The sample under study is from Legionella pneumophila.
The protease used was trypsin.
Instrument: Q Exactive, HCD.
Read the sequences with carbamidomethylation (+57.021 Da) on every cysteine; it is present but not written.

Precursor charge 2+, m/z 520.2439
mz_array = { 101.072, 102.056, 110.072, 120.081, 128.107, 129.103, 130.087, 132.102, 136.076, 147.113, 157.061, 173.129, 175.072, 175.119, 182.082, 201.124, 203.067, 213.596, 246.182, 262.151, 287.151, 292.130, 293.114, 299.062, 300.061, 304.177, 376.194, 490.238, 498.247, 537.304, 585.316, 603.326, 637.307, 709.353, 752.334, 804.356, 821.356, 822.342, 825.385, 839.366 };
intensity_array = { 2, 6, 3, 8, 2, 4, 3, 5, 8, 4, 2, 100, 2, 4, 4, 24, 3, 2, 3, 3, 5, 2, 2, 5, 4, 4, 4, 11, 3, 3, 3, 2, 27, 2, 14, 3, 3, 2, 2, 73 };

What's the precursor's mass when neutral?
Computed: 1038.473 Da. Method: (m/z − 1.00728) × 2.

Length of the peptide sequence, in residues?
9 residues long.

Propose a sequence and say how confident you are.
- SLSDFNNSR, 0.99

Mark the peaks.
173.129 a2, 839.366 y7, 637.307 y5, 201.124 b2, 752.334 y6, 490.238 y4, 120.081 F immonium, 175.119 y1, 376.194 y3, 203.067 int(SD), 262.151 y2, 821.356 y7-H2O, 822.342 y7-NH3, 175.072 int(SD-CO)

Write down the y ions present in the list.
y1, y2, y3, y4, y5, y6 and y7.

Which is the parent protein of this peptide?
Outer membrane beta-barrel protein (C3928_04380, A0A2S6F1G0), residues 219 to 227; it is shared, with other genes numbering 2.